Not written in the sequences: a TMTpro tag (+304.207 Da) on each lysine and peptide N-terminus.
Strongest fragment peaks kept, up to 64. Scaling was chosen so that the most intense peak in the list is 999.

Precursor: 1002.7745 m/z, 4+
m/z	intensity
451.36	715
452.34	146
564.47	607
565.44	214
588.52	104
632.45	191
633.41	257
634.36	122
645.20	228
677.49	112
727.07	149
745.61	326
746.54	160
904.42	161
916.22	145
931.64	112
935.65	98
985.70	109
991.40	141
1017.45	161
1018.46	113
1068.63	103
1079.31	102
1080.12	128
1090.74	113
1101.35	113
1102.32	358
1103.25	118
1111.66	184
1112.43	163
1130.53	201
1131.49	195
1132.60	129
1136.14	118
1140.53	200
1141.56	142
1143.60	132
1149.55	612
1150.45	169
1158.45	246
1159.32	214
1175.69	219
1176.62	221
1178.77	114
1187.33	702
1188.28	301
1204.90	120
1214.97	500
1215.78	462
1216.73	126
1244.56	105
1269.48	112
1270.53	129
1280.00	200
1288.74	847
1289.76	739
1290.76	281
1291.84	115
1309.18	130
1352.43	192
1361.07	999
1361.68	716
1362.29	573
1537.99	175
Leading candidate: LTIIGEEDLPSEEVDQELIEDSQWEEILK
Estimated probability: 90%
Next best: nothing close
Chemical formula: C165[13C]14H285N35[15N]4O63; Precursor mass error: +1.0 ppm; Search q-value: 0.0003; Order taken from the database: L1-I3, G5-E6, E7-D8, P10-L18, E20-W24
Marked peaks: 451.36 is y1; 564.47 is y2; 677.49 is y3; 935.65 is y5; 1361.07 is y20^2; 632.45 is b3; 745.61 is b4; 931.64 is b6; 1175.69 is b8; 1288.74 is b9; 1158.45 is b18^2; 1214.97 is b19^2; 452.34 is y1 iso1; 565.44 is y2 iso1; 746.54 is b4 iso1; 1289.76 is b9 iso1

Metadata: Organism(s): Homo sapiens. The sample: strain: HEK293T; material: cultured cells; extract: AHA-labelled newly synthesized proteins, streptavidin enrichment. Proteolysis: trypsin. Instrument: Orbitrap Fusion Lumos (fragmentation by CID). Fragment masses are of low resolution, good to about 0.5 m/z.